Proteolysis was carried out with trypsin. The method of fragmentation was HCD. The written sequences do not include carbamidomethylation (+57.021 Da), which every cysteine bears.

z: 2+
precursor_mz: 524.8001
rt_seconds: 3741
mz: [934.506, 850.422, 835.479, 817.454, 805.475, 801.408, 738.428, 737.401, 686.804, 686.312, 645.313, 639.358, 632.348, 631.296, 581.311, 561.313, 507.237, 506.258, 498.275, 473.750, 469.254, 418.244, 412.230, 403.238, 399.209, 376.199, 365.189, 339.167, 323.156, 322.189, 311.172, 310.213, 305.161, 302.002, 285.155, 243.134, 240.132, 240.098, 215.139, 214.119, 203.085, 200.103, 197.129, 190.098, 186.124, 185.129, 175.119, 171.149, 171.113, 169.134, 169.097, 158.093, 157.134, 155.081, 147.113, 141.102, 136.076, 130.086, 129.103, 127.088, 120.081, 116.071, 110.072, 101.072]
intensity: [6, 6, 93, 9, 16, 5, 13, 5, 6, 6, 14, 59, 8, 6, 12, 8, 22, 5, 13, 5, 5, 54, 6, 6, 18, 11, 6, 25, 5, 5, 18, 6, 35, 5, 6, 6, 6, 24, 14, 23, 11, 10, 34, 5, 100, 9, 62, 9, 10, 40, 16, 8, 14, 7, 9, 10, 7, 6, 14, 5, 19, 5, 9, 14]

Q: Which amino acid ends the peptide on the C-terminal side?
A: That is lysine (K).

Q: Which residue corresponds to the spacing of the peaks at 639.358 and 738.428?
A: With a residue mass of 99.068, valine (V) matches the gap of 99.070.

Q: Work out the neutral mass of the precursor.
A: 1047.586 Da, the result of (m/z minus 1.00728) times 2.

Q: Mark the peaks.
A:
147.113 y1 +K
412.230 y4 +HAG
469.254 y5 +G
639.358 y7 +IG
738.428 y8 +V
835.479 y9 +P
418.244 y9++
214.119 b2 +NV
311.172 b3 +P
129.103 y1-H2O
130.086 y1-NH3
186.124 a2
310.213 PVI internal
561.313 PVIGGH internal
110.072 Imm-H

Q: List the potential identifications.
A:
1) NVPVIGGHAGK: 0.99

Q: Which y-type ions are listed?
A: y1, y4, y5, y7, y8 and y9.